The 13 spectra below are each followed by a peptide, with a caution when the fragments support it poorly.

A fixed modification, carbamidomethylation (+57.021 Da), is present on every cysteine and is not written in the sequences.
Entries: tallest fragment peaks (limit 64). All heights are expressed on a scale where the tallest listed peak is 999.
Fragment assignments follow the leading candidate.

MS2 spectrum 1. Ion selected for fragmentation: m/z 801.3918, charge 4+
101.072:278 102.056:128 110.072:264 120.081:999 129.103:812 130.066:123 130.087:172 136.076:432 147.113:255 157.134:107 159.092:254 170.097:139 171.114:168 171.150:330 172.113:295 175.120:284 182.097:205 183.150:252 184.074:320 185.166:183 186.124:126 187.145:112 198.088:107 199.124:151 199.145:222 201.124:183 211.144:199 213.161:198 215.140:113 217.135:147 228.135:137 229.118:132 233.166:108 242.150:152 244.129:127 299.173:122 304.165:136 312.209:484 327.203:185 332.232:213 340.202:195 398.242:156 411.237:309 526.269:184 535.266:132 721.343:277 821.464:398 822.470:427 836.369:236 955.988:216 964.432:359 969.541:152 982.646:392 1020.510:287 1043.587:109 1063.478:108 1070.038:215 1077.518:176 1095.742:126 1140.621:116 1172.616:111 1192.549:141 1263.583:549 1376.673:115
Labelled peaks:
* 147.11 = y1
* 332.23 = y3
* 955.99 = y16^2
* 1020.51 = y17^2
* 1070.04 = y18^2
* 199.15 = b2
* 327.20 = b3
* 398.24 = b4
* 836.37 = b7
* 1063.48 = b9
* 129.10 = y1-H2O
* 130.09 = y1-NH3
* 171.15 = a2
* 299.17 = internal VQA
* 101.07 = immonium Q
* 102.06 = immonium E
* 120.08 = immonium F
* 136.08 = immonium Y
* 159.09 = immonium W
Best match: VVQAYDCNLVESTTSWLFDRNEIEGKK at M+1, probability 0.80 / VVQAYDCN[Deamidated]LVESTTSWLFDRNEIEGKK, probability 0.05
Either deamidation, or the instrument picked a heavier isotope.
Taxon: Neurospora crassa | Observed mass: 3201.538 Da (M+1 peak)

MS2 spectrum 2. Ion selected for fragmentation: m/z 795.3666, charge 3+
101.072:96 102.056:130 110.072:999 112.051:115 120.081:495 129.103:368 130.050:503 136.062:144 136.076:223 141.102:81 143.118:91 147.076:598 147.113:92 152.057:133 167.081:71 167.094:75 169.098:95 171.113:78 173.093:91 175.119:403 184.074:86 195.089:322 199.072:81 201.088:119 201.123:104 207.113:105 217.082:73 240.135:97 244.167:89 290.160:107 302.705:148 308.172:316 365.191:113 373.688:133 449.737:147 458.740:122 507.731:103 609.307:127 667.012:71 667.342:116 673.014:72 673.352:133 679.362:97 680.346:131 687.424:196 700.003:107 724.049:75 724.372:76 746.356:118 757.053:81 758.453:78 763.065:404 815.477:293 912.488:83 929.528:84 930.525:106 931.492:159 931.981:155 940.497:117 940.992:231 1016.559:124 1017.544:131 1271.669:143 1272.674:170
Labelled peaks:
* 175.12 = y1
* 687.42 = y6
* 758.45 = y7
* 815.48 = y8
* 929.53 = y9
* 1016.56 = y10
* 1271.67 = y13
* 171.11 = b2
* 308.17 = b3
* 365.19 = b4
* 912.49 = y9-NH3
* 290.16 = b3-H2O
* 507.73 = b10-H3PO4^2
* 143.12 = a2
* 101.07 = immonium Q
* 110.07 = immonium H
* 930.53 = y9 M+1
* 1272.67 = y13 M+1
Best match: LGHGS[Phospho]SLRGS[Phospho]PSASNGAGQTLLR at M+1, probability 0.45 / LGHGSS[Phospho]LRGS[Phospho]PSASNGAGQTLLR at M+1, probability 0.30 / LGHGS[Phospho]S[Phospho]LRGSPSASNGAGQTLLR at M+1, probability 0.10
Same sequence; the site is what is uncertain.
Taxon: Neurospora crassa | Observed mass: 2383.078 Da (M+1 peak)

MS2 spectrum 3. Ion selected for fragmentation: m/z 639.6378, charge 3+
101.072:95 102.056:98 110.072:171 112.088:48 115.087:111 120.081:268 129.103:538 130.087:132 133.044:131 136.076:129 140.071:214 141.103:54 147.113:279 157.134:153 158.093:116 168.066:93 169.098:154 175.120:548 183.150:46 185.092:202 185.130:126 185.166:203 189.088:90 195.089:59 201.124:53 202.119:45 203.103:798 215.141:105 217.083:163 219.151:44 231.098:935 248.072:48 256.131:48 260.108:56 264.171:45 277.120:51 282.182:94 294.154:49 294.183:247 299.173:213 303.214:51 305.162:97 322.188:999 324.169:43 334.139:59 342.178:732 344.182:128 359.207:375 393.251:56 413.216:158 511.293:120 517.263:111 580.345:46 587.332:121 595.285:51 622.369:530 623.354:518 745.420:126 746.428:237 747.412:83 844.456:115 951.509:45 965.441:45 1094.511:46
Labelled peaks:
* 147.11 = y1
* 294.18 = y2
* 393.25 = y3
* 587.33 = y5
* 951.51 = y9
* 231.10 = b2
* 344.18 = b3
* 129.10 = y1-H2O
* 130.09 = y1-NH3
* 203.10 = a2
* 294.15 = internal GHV
* 102.06 = immonium E
* 110.07 = immonium H
* 120.08 = immonium F
* 133.04 = immonium C(cam)
Best match: TEIVCSNCGGHLGHVFK at M+2, probability 0.85
Taxon: Neurospora crassa | Observed mass: 1915.892 Da (M+2 peak)

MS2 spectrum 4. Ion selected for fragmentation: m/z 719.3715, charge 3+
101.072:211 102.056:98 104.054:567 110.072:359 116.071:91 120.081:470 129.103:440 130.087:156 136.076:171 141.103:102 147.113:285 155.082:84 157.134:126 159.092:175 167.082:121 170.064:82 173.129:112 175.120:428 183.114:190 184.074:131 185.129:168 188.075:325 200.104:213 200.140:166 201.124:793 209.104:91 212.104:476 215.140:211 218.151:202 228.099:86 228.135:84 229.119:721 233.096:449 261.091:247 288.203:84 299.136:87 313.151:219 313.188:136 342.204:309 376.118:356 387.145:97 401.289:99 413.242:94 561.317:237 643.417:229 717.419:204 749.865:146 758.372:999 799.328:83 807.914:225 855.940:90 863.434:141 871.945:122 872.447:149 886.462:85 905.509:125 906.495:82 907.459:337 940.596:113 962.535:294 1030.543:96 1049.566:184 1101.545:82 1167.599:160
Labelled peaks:
* 175.12 = y1
* 561.32 = y5
* 717.42 = y6
* 807.91 = y14^2
* 871.95 = y15^2
* 907.46 = y16^2
* 229.12 = b2
* 342.20 = b3
* 413.24 = b4
* 886.46 = y8-NH3
* 1101.55 = y10-NH3
* 749.87 = y13-NH3^2
* 863.43 = y15-NH3^2
* 201.12 = a2
* 313.19 = internal LAQ
* 101.07 = immonium Q
* 120.08 = immonium F
* 159.09 = immonium W
* 872.45 = y15^2 M+1
Best match: DLLAQVPNWSQADRPAAFR at M+1, probability 0.90
Taxon: Neurospora crassa | Observed mass: 2155.093 Da (M+1 peak)

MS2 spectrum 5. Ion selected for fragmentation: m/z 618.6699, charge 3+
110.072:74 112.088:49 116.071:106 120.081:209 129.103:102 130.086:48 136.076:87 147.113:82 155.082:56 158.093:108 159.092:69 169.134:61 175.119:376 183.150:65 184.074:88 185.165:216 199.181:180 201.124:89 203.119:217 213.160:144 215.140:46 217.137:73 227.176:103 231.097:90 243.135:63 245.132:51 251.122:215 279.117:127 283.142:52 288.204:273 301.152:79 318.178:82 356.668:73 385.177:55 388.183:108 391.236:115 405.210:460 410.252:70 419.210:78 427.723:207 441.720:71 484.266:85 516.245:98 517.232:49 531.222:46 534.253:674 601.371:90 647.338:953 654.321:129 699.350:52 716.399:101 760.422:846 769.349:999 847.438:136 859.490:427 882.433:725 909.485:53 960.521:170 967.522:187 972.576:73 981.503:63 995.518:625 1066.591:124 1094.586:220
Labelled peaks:
* 175.12 = y1
* 318.18 = y2
* 405.21 = y3
* 534.25 = y4
* 647.34 = y5
* 760.42 = y6
* 859.49 = y7
* 972.58 = y8
* 155.08 = b2
* 410.25 = b4
* 654.32 = b6
* 769.35 = b7
* 385.18 = b7^2
* 882.43 = b8
* 441.72 = b8^2
* 995.52 = b9
* 1094.59 = b10
* 158.09 = y1-NH3
* 301.15 = y2-NH3
* 388.18 = y3-NH3
* 516.25 = y4-H2O
* 716.40 = b13-H2O^2
* 967.52 = a9
* 1066.59 = a10
* 185.17 = internal LV-CO
* 199.18 = internal IL-CO
* 213.16 = internal LV
* 215.14 = internal LE-CO
* 227.18 = internal IL
* 231.10 = internal SE[Methyl]
* 243.14 = internal LE
* 112.09 = immonium R-NH3
Best match: GPVREDDILVLLESE[Methyl]R, probability 0.90
Taxon: Neurospora crassa | Observed mass: 1852.988 Da

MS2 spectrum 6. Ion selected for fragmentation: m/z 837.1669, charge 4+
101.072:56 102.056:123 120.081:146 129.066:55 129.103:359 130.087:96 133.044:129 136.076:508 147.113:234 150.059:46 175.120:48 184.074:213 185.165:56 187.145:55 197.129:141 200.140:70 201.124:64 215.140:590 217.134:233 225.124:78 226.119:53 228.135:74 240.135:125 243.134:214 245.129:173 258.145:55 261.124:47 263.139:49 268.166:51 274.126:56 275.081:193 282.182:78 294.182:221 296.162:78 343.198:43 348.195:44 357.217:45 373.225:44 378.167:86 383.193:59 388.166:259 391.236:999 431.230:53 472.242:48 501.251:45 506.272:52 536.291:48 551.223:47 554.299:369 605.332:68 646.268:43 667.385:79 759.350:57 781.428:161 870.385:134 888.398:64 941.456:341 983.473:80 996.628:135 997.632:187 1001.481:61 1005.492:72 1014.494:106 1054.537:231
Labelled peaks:
* 147.11 = y1
* 294.18 = y2
* 391.24 = y3
* 554.30 = y4
* 667.39 = y5
* 781.43 = y6
* 941.46 = y7
* 1054.54 = y8
* 243.13 = b2
* 888.40 = b8
* 1001.48 = b9
* 1014.49 = b18^2
* 129.10 = y1-H2O
* 130.09 = y1-NH3
* 373.23 = y3-H2O
* 536.29 = y4-H2O
* 225.12 = b2-H2O
* 296.16 = b3-H2O
* 383.19 = b4-H2O
* 870.39 = b8-H2O
* 983.47 = b9-H2O
* 1005.49 = b18-H2O^2
* 102.06 = a1
* 215.14 = a2
* 200.14 = internal NI-CO
* 217.13 = internal PF-CO
* 228.14 = internal NI
* 240.14 = internal EK-H2O
* 245.13 = internal PF
* 258.15 = internal EK
* 261.12 = internal YP
* 263.14 = internal YV
* 275.08 = internal CN
* 343.20 = internal KVD
* 357.22 = internal KDL
* 378.17 = internal VDY
* 388.17 = internal ICN
* 472.24 = internal EKVD
* 501.25 = internal ICNL
* 101.07 = immonium Q
* 120.08 = immonium F
* 133.04 = immonium C(cam)
* 136.08 = immonium Y
Best match: ELASDEKDLAEQNIEKVDYVICNLYPFK at M+2, probability 0.90
Taxon: Neurospora crassa | Observed mass: 3344.638 Da (M+2 peak)

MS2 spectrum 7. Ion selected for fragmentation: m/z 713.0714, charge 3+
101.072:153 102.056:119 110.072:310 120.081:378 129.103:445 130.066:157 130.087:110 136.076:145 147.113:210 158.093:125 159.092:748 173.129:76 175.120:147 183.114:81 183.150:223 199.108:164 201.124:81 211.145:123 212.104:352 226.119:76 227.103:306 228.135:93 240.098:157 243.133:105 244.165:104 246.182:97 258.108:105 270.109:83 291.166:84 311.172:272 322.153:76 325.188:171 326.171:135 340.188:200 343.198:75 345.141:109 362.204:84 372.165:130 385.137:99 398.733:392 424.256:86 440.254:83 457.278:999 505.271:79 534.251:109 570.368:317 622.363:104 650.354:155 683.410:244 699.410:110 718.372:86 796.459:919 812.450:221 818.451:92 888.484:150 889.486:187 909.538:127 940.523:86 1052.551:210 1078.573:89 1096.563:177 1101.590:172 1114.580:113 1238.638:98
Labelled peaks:
* 147.11 = y1
* 246.18 = y2
* 457.28 = y4
* 570.37 = y5
* 699.41 = y6
* 796.46 = y7
* 398.73 = y7^2
* 909.54 = y8
* 683.41 = b6
* 812.45 = b7
* 940.52 = b8
* 1114.58 = b10
* 129.10 = y1-H2O
* 130.09 = y1-NH3
* 343.20 = y3-NH3
* 440.25 = y4-NH3
* 424.26 = b4-H2O
* 505.27 = b9-H2O^2
* 1096.56 = b10-H2O
* 311.17 = internal PNV
* 325.19 = internal LPN
* 340.19 = internal LPE
* 345.14 = internal EQS
* 650.35 = internal PELPNV
* 101.07 = immonium Q
* 102.06 = immonium E
Best match: KLAEQIEQSSILPELPNVK at M+1, probability 0.99
Taxon: Neurospora crassa | Observed mass: 2136.192 Da (M+1 peak)

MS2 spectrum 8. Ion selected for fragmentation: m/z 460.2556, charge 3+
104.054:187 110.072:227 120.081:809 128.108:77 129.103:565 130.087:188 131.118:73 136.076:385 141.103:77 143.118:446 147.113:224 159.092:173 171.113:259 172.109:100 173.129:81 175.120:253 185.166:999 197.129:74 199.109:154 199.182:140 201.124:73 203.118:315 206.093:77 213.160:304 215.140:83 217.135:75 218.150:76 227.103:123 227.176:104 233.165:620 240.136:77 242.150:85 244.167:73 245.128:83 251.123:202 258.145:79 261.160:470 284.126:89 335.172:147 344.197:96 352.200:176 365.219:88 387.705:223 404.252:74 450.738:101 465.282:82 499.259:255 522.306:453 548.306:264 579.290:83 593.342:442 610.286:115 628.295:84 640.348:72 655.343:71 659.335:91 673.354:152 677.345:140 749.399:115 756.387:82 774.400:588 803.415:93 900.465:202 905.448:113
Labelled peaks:
* 147.11 = y1
* 404.25 = y3
* 548.31 = y5
* 677.35 = y6
* 774.40 = y7
* 387.71 = y7^2
* 905.45 = y8
* 213.16 = b2
* 129.10 = y1-H2O
* 130.09 = y1-NH3
* 258.15 = y2-H2O
* 659.34 = y6-H2O
* 756.39 = y7-H2O
* 185.17 = a2
* 284.13 = internal PEG
* 628.30 = internal PEGSKE
* 104.05 = immonium M
* 120.08 = immonium F
Best match: VIIFMPEGSKEK at M+1, probability 0.99
Taxon: Neurospora crassa | Observed mass: 1377.745 Da (M+1 peak)

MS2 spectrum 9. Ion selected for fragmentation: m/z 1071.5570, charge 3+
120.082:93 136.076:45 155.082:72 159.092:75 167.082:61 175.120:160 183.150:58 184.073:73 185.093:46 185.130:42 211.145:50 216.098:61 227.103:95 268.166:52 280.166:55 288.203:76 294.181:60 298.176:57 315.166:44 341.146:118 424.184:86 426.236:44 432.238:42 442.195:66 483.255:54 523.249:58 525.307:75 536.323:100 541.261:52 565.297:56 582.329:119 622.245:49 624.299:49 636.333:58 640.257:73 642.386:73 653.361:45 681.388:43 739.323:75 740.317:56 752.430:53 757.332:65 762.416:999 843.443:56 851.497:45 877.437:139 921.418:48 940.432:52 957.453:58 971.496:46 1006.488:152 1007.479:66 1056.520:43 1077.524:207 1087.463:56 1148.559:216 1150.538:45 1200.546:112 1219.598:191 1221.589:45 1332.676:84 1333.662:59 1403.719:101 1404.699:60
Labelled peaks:
* 175.12 = y1
* 288.20 = y2
* 536.32 = y4
* 762.42 = y6
* 877.44 = y7
* 1006.49 = y8
* 1077.52 = y9
* 1148.56 = y10
* 1219.60 = y11
* 1332.68 = y12
* 1403.72 = y13
* 757.33 = b7
* 957.45 = b9
* 1056.52 = b10
* 640.26 = b6-H2O
* 739.32 = b7-H2O
* 740.32 = b7-NH3
* 940.43 = b9-NH3
* 155.08 = internal GP
* 167.08 = internal SP-H2O
* 183.15 = internal PL-CO
* 185.09 = internal SP
* 185.13 = internal AL
* 211.15 = internal PL
* 216.10 = internal NT
* 227.10 = internal PE
* 268.17 = internal GPL
* 315.17 = internal NTV
* 341.15 = internal PEN
* 426.24 = internal PLTN
* 442.20 = internal PENT
* 525.31 = internal PLTNV
* 541.26 = internal PENTV
* 120.08 = immonium F
Best match: ESPENTVTVVAVGPLTNVALAAAEDPETFLR at M+2, probability 0.80 / ESPENTVTVVAVGPLTN[Deamidated]VALAAAEDPETFLR at M+1, probability 0.10
Either deamidation, or the instrument picked a heavier isotope.
Taxon: Neurospora crassa | Observed mass: 3211.649 Da (M+2 peak)

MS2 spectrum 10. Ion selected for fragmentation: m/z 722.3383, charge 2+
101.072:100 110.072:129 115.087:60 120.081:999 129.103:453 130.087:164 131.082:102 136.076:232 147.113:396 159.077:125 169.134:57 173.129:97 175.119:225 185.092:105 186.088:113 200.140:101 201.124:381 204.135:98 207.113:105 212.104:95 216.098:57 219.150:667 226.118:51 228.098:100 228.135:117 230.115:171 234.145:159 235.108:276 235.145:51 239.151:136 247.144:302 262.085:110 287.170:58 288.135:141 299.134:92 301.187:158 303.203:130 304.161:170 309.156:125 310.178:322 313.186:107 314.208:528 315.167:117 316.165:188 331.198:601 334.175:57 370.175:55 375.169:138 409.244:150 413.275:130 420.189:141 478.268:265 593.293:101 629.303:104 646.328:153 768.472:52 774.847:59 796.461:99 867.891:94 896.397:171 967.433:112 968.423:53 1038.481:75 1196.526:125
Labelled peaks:
* 147.11 = y1
* 234.15 = y2
* 331.20 = y3
* 478.27 = y4
* 593.29 = y5
* 896.40 = y8
* 967.43 = y9
* 1038.48 = y10
* 1196.53 = y12
* 247.14 = b2
* 334.18 = b3
* 129.10 = y1-H2O
* 130.09 = y1-NH3
* 313.19 = y3-H2O
* 316.17 = b3-H2O
* 219.15 = a2
* 131.08 = internal SA-CO
* 159.08 = internal SA
* 185.09 = internal PS
* 207.11 = internal FS-CO
* 212.10 = internal SAA-H2O
* 230.12 = internal SAA
* 235.11 = internal FS
* 120.08 = immonium F
Best match: VFSAAASSEDFPSK at M+1, probability 0.99
Taxon: Neurospora crassa | Observed mass: 1442.662 Da (M+1 peak)

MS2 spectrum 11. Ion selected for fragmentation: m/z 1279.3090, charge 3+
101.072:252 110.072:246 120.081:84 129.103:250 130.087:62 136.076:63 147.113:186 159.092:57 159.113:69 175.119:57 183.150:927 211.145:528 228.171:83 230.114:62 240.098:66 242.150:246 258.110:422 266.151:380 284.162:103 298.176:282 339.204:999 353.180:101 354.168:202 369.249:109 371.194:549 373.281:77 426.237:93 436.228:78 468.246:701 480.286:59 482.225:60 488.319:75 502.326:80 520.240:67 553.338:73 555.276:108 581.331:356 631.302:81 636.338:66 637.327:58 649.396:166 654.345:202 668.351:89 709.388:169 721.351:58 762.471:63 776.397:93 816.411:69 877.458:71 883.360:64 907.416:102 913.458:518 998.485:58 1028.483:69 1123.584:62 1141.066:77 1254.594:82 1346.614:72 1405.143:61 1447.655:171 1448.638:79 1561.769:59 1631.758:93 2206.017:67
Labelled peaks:
* 147.11 = y1
* 373.28 = y3
* 776.40 = y6
* 913.46 = y7
* 1028.48 = y8
* 1346.61 = y11
* 1447.66 = y12
* 998.49 = y17^2
* 284.16 = b3
* 654.35 = b6
* 129.10 = y1-H2O
* 130.09 = y1-NH3
* 266.15 = b3-H2O
* 636.34 = b6-H2O
* 637.33 = b6-NH3
* 159.11 = a2
* 298.18 = internal SPI
* 339.20 = internal PIQ
* 353.18 = internal IQE-H2O
* 371.19 = internal IQE
* 426.24 = internal SPIQ
* 436.23 = internal HNLA
* 468.25 = internal PIQE
* 581.33 = internal PIQEL
* 709.39 = internal PIQELQ
* 101.07 = immonium Q
* 110.07 = immonium H
* 120.08 = immonium F
Best match: VSPIQELQMTTVLDANVHNLAITGNFDHCQDILK at M+1, probability 0.45 / VSPIQELQMTTVLDAN[Deamidated]VHNLAITGNFDHCQDILK, probability 0.35
Either deamidation, or the instrument picked a heavier isotope.
Taxon: Neurospora crassa | Observed mass: 3834.905 Da (M+1 peak)

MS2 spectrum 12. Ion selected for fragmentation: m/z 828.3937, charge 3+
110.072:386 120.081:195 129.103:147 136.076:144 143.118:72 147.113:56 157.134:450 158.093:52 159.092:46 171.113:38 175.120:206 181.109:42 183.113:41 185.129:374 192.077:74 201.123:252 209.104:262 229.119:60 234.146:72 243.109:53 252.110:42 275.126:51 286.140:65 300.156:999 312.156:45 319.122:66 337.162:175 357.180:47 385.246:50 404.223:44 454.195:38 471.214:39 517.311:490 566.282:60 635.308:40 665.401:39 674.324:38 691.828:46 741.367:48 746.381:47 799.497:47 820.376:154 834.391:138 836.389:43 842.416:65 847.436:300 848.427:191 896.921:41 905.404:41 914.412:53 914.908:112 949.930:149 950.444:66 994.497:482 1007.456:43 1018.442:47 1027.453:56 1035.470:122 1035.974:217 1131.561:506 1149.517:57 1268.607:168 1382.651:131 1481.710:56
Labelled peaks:
* 175.12 = y1
* 404.22 = y3
* 517.31 = y4
* 746.38 = y6
* 847.44 = y7
* 994.50 = y8
* 1131.56 = y9
* 566.28 = y9^2
* 1268.61 = y10
* 1382.65 = y11
* 691.83 = y11^2
* 1481.71 = y12
* 741.37 = y12^2
* 834.39 = y13^2
* 914.41 = y14^2
* 949.93 = y15^2
* 1035.47 = y17^2
* 1149.52 = y19^2
* 185.13 = b2
* 300.16 = b3
* 158.09 = y1-NH3
* 905.40 = y14-H2O^2
* 157.13 = a2
* 143.12 = internal LG-CO
* 171.11 = internal LG
* 201.12 = internal DL-CO
* 229.12 = internal DL
* 243.11 = internal GNA
* 252.11 = internal NH
* 275.13 = internal HH
* 286.14 = internal DLG
* 357.18 = internal DIQ
* 110.07 = immonium H
* 120.08 = immonium F
* 159.09 = immonium W
* 914.91 = y14^2 M+1
* 1035.97 = y17^2 M+1
Best match: IADLGNACWVNHHFTNDIQTR at M+1, probability 0.90 / IADLGN[Deamidated]ACWVNHHFTNDIQTR, probability 0.10
Either deamidation, or the instrument picked a heavier isotope.
Taxon: Neurospora crassa | Observed mass: 2482.159 Da (M+1 peak)

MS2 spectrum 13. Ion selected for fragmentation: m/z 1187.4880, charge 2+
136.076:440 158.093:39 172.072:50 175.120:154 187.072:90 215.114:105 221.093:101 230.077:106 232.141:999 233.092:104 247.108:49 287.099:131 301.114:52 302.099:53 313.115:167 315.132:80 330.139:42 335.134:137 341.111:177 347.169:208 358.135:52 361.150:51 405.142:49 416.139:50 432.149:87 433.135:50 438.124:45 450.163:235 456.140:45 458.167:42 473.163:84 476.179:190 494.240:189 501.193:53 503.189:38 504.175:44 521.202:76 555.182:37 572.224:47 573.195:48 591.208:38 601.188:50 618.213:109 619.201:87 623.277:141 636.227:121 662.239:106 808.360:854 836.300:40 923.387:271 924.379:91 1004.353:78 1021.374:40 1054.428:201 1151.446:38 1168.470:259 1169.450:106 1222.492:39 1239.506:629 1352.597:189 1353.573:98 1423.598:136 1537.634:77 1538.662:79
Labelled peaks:
* 175.12 = y1
* 232.14 = y2
* 347.17 = y3
* 494.24 = y4
* 623.28 = y5
* 808.36 = y7
* 923.39 = y8
* 1054.43 = y9
* 1168.47 = y10
* 1239.51 = y11
* 1352.60 = y12
* 221.09 = b2
* 335.13 = b3
* 450.16 = b4
* 521.20 = b5
* 636.23 = b6
* 836.30 = b8
* 1021.37 = b10
* 158.09 = y1-NH3
* 215.11 = y2-NH3
* 330.14 = y3-NH3
* 1151.45 = y10-NH3
* 1222.49 = y11-NH3
* 432.15 = b4-H2O
* 433.14 = b4-NH3
* 503.19 = b5-H2O
* 504.18 = b5-NH3
* 618.21 = b6-H2O
* 619.20 = b6-NH3
* 1004.35 = b10-NH3
* 172.07 = internal GN
* 187.07 = internal DA
* 230.08 = internal ND
* 287.10 = internal GND
* 301.11 = internal NDA
* 302.10 = internal DAD
* 315.13 = internal AEN
* 358.14 = internal GNDA
* 416.14 = internal NDAD
* 136.08 = immonium Y
Best match: YGNDADAENAIANMDGQEFDGR at M+1, probability 0.85 / YGNDADAEN[Deamidated]AIANMDGQEFDGR, probability 0.15
Either deamidation, or the instrument picked a heavier isotope.
Taxon: Neurospora crassa | Observed mass: 2372.961 Da (M+1 peak)

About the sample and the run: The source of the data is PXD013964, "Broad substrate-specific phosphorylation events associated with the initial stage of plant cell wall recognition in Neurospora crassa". Species sampled: Neurospora crassa. Mycelia lysed, reduced, alkylated, trypsin digested, C18 desalted; 200 µg peptides enriched for phosphopeptides by Fe3+-NTA IMAC; label-free LC-MS/MS on Q Exactive (HF) for global and phospho-proteome. Protease used: trypsin.